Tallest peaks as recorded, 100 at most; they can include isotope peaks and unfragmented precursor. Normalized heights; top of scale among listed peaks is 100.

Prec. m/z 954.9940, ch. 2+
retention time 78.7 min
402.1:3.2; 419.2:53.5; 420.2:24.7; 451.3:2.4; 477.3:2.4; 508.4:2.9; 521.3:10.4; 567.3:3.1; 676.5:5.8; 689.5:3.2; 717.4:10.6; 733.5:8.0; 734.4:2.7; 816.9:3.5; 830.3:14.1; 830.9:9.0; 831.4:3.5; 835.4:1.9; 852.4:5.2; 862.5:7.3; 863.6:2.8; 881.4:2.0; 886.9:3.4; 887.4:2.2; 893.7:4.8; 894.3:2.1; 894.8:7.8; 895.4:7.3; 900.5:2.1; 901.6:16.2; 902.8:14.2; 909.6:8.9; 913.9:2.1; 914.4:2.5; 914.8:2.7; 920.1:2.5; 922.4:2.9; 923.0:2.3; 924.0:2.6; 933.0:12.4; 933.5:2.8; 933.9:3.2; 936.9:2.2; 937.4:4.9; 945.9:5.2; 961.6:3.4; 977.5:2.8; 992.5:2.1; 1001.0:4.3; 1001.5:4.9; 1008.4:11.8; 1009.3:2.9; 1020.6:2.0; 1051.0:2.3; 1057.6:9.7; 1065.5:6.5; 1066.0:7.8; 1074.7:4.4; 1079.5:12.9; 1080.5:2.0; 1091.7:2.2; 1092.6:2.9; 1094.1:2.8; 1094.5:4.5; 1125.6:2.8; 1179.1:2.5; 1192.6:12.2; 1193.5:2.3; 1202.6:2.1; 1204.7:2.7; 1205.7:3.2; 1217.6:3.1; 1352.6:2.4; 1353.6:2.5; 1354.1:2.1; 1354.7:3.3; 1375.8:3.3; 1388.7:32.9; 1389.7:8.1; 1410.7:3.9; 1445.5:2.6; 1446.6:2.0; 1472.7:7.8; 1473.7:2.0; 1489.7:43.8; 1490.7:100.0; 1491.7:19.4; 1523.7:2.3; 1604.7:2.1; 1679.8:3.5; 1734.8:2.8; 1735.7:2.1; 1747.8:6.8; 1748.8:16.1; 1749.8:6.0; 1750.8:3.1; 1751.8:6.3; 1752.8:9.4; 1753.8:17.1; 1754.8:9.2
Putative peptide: [TMTpro]-DTPVLAGVC[Carbamidomethyl]GTDPFR 99%
Calculated mass: 1907.9736 Da | Mass error: -0.1 ppm | Cleavages seen: 10 of 14 | From protein: TIM-barrel signal transduction protein (KY5_0241c, A0A291Q0J3) | Protein positions: 84-98 | Protein's organism: Streptomyces formicae | Order not fixed by the main ion series: P3-V4, G7-V8, G10-T11, P13-F14
Peak labels: 419.2: y3; 521.3: b2; 689.5: a4; 717.4: b4; 830.3: b5; 835.4: y7-NH3; 852.4: y7; 901.6: b6; 1008.4: y9; 1009.3: y9 M+1; 1057.6: b8; 1079.5: y10; 1080.5: y10 M+1; 1192.6: y11; 1193.5: y11 M+1; 1217.6: b9; 1375.8: b11; 1388.7: y13; 1389.7: y13 M+1; 1489.7: y14; 1490.7: b12; 1491.7: b12 M+1; 1734.8: b14; 1735.7: b14 M+1

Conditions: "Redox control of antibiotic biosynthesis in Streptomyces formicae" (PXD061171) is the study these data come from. Species sampled: Streptomyces formicae. Sample details: material: whole-cell biomass; medium: SFM agar; time: 5 days growth. Enzyme: trypsin. Which instrument and fragmentation? Orbitrap Eclipse and CID. Expect fragment mass errors of up to 0.5 m/z.